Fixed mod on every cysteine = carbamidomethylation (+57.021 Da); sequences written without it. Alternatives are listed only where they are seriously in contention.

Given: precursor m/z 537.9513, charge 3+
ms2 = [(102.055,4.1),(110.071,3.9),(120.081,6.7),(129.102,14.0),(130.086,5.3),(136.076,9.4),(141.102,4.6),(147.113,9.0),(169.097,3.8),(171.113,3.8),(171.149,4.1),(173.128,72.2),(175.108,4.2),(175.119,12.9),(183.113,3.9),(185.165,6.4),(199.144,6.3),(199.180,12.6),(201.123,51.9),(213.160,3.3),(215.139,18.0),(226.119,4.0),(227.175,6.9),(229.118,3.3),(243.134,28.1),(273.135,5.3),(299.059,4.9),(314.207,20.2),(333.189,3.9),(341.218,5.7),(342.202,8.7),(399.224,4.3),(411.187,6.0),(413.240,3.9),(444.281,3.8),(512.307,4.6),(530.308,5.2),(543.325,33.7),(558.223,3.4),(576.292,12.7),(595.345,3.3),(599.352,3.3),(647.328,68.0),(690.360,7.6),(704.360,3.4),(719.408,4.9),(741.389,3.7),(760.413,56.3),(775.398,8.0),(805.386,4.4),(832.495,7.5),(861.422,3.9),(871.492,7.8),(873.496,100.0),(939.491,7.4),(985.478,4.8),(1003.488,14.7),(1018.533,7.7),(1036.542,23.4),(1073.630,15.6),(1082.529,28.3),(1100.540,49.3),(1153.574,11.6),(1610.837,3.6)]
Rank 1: IEVVAPPTDM(ox)PLSAR (prob. 0.98)
Monoisotopic mass: 1610.8338 Da
Explained intensity: 35%
Bond coverage: 9 of 14
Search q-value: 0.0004
Fragment ions:
| m/z | ion |
|---|---|
| 102.055 | immonium E |
| 175.119 | y1 |
| 215.139 | a2 |
| 243.134 | b2 |
| 314.207 | a3 |
| 333.189 | y3 |
| 342.202 | b3 |
| 399.224 | EVVA internal |
| 411.187 | PPTD internal |
| 512.307 | b5 |
| 543.325 | y5 |
| 558.223 | PPTDM(ox) internal |
| 690.360 | y6 |
| 741.389 | y7-CH4SO |
| 805.386 | y7 |
| 939.491 | y9-CH4SO |
| 985.478 | y9-H2O |
| 1003.488 | y9 |
| 1036.542 | y10-CH4SO |
| 1082.529 | y10-H2O |
| 1100.540 | y10 |
| 1153.574 | y11-H2O |

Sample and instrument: organism=Nicotiana benthamiana. The sample: material: leaf nuclear fractions and isolated Cajal bodies; extract: fluorescence-activated sorted nuclei and particles, crosslink reversed; method: label-free, Orbitrap Exploris 480, top20 HCD; pooled peak list. The digestion used trypsin. Processing: isotope clusters collapsed and converted to charge 1; other peaks left as measured.